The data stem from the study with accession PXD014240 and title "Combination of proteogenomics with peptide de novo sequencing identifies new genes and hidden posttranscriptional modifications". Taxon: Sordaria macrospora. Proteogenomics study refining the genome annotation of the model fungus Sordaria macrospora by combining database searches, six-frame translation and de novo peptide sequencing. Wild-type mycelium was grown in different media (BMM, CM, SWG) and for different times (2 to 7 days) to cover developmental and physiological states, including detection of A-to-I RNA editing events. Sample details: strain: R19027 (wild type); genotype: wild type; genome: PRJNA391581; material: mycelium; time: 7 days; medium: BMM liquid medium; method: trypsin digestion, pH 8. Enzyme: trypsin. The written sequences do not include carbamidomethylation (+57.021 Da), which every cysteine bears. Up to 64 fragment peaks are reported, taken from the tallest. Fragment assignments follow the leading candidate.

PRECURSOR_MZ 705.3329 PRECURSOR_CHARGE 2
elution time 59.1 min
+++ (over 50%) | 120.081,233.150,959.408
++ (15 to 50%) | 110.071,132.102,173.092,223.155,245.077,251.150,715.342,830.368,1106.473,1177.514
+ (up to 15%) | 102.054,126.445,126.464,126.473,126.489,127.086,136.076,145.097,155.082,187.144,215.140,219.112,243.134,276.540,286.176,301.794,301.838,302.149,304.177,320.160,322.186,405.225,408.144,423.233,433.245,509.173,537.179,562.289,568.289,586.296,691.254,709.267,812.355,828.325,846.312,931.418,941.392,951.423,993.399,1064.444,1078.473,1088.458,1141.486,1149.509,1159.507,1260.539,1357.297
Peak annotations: 132.102 [y1 +L]; 233.150 [y2 +T]; 1088.458 [y9]; 1159.507 [y10 +A]; 251.150 [b2 +HI]; 322.186 [b3 +A]; 423.233 [b4 +T]; 586.296 [b5 +Y]; 715.342 [b6 +E]; 830.368 [b7 +D]; 959.408 [b8 +E]; 1106.473 [b9 +F]; 1177.514 [b10 +A]; 215.140 [y2-H2O]; 286.176 [y3-H2O]; 433.245 [y4-H2O]; 562.289 [y5-H2O]; 1141.486 [y10-H2O]; 304.177 [b3-H2O]; 405.225 [b4-H2O]; 568.289 [b5-H2O]; 812.355 [b7-H2O]; 941.392 [b8-H2O]; 1260.539 [b11-H2O]; 223.155 [a2]; 931.418 [a8]; 145.097 [internal AT-CO]; 155.082 [internal AT-H2O]; 173.092 [internal AT]; 219.112 [internal FA]; 245.077 [internal ED]; 302.149 [internal FAT-H2O]; 320.160 [internal FAT]; 537.179 [internal YEDE]; 102.054 [immonium E]; 110.071 [immonium H]; 120.081 [immonium F]; 136.076 [immonium Y]
Best candidate: HIATYEDEFATL
Confidence: confident, 99%
Modifications: none | Molecular formula: C64H92N14O22 | Calculated mass: 1408.6511 Da | Precursor mass error: +0.1 ppm | Explained intensity: 90% | Cleavages seen: 10 of 11 | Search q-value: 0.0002 | Source protein: Elongation factor 1-beta (SMACR_07431, A0A8S8ZQ80) | Residues: 59-70 | Protein's organism: Sordaria macrospora | Measured neutral mass: 1408.651 Da | Order taken from the database: H1-I2